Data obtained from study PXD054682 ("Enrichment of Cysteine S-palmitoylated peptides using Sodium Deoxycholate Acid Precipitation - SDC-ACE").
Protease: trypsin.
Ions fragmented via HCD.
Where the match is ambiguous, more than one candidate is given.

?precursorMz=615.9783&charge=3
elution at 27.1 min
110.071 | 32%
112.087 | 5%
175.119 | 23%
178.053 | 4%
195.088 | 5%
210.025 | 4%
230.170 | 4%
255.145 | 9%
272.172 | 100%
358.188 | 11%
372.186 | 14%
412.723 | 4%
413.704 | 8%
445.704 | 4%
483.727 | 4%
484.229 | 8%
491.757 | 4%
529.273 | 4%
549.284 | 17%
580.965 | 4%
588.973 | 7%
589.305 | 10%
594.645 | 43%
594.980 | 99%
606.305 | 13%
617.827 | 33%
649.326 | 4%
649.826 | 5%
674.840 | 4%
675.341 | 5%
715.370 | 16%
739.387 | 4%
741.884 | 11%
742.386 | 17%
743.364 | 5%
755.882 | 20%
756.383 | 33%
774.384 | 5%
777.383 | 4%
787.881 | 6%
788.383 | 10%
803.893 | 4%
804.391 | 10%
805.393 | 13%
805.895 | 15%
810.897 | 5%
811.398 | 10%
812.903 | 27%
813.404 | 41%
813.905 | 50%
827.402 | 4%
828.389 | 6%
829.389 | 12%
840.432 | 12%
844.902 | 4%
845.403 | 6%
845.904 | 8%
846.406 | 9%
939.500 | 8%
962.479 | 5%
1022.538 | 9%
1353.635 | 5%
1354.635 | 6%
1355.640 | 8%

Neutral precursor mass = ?
That works out to 1844.913 Da: (m/z − 1.00728) × 3.

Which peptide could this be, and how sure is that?
(tmtpro)-EDGHM(ox)VTARQEPR
Reliability: 0.99

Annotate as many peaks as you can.
110.07 [imm(H)], 112.09 [imm(R-NH3)], 175.12 [y1], 255.15 [y2-NH3], 272.17 [y2], 372.19 [b4^2], 445.70 [b5^2], 529.27 [y4], 549.28 [b2], 594.65 [precursor-CH4SO^3], 606.31 [b3], 649.33 [y11^2], 649.83 [y11^2 isotope], 715.37 [a4], 739.39 [y6-NH3], 743.36 [b4], 787.88 [b11^2], 788.38 [b11^2 isotope], 827.40 [b12-H2O^2], 840.43 [y7-NH3], 939.50 [y8-NH3]

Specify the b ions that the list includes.
b2, b3, b4, b5 and b11.